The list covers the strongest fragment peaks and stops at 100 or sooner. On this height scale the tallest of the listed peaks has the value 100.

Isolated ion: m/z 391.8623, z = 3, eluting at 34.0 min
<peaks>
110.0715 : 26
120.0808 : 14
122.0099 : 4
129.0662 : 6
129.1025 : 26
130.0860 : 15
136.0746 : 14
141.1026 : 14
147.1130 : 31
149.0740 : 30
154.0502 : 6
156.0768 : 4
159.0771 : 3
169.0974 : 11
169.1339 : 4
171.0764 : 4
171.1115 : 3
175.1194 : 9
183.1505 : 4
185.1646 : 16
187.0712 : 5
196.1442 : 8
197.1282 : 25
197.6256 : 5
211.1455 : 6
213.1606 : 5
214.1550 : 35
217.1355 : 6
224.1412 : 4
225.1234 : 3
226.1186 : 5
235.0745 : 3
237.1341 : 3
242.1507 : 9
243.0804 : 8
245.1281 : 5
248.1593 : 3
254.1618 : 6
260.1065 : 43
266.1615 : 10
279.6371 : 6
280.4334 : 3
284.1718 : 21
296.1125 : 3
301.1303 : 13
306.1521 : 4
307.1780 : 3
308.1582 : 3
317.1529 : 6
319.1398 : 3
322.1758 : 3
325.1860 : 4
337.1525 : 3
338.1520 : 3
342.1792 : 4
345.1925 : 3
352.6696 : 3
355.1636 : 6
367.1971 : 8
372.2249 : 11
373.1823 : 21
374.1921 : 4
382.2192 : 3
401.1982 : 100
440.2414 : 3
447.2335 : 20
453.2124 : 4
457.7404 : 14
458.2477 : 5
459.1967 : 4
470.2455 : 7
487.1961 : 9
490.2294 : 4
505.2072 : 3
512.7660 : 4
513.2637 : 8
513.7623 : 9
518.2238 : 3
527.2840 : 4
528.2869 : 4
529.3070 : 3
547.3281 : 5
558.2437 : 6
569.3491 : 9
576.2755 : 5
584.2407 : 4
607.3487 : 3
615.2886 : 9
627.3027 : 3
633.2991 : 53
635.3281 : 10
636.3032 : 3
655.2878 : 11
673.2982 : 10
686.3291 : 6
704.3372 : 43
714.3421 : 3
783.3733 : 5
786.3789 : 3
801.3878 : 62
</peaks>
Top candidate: MQLPAGEYHK
Assignment confidence: 0.99
Alternative assignments: none
PTMs: none | Elemental formula: C52H80N14O15S | Calculated mass: 1172.5648 Da | Bonds covered: 8 of 9 | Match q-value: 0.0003 | From protein: Vitamin K-dependent gamma-carboxylase (Ggcx, O88496) | Species: Rattus norvegicus | Precursor neutral mass: 1172.565 Da | Order not shown by the fragments: M1-Q2
Fragment annotation:
- y7^2, 401.1982
- y7, 801.3878
- y5, 633.2991
- y6, 704.3372
- b2, 260.1065
- int(QL-28), 214.1550
- y1, 147.1130
- immonium H, 110.0715
- y1-18, 129.1025
- y2, 284.1718
- y3, 447.2335
- y1-17, 130.0860
- int(PA-28), 141.1026
- immonium Y, 136.0746
- y8^2, 457.7404
- int(YH), 301.1303
- int(PAGEYH), 655.2878
- int(PA), 169.0974
- y2-18, 266.1615
- int(QL), 242.1507
- int(GEYH), 487.1961
- y5-18, 615.2886
- b2-17, 243.0804
- b4, 470.2455
- int(PAGE), 355.1636
- y5^2, 317.1529
- y4-18^2, 279.6371
- y6-18, 686.3291
- int(AG), 129.0662
- int(LP), 211.1455
- int(PAG), 226.1186
- y4, 576.2755
- int(GE), 187.0712
- y7-18, 783.3733
- int(LP-28), 183.1505
- b4-17, 453.2124
- y9-18^2, 512.7660
- int(PAGEY), 518.2238
- a3, 345.1925
- int(GE-28), 159.0771
- y6^2, 352.6696

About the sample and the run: The origin of the sample is Rattus norvegicus. Conditions of this sample: strain: BXH6 recombinant inbred; material: liver; genotype: wild type. The digestion used trypsin. How were the spectra acquired? On Orbitrap Exploris 480, using HCD.